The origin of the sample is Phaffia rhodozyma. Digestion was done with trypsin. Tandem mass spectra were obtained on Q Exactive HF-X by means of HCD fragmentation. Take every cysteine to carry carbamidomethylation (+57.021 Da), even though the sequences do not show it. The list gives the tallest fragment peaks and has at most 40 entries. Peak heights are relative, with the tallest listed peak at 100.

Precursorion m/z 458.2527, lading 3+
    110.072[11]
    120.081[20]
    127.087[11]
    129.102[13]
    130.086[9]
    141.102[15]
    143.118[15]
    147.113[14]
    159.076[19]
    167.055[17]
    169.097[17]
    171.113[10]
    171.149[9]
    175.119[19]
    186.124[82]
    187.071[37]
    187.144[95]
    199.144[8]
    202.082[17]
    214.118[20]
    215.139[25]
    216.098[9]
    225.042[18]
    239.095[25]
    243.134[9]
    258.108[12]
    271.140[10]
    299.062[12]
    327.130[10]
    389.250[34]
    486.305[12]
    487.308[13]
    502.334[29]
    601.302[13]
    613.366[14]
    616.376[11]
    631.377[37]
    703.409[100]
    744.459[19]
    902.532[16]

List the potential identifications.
{"NVDAASALEIK[+114.0429]K": "confident, 99%"}

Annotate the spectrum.
y1-H2O = 129.102; y1-NH3 = 130.086; y1 = 147.113; a2 = 186.124; b2 = 214.118; internal-DAA = 258.108; y2 = 389.250; y3 = 502.334; y4-H2O = 613.366; y4 = 631.377; y5 = 744.459; y7 = 902.532

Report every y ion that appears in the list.
y1, y2, y3, y4, y5 and y7.

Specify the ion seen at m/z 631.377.
Identity of m/z 631.377: y4 - the last 4 residues (EIKK), charge 1+.

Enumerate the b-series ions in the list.
b2.

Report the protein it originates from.
40s ribosomal protein s16 (A0A0F7SWQ1), residues 94 to 105.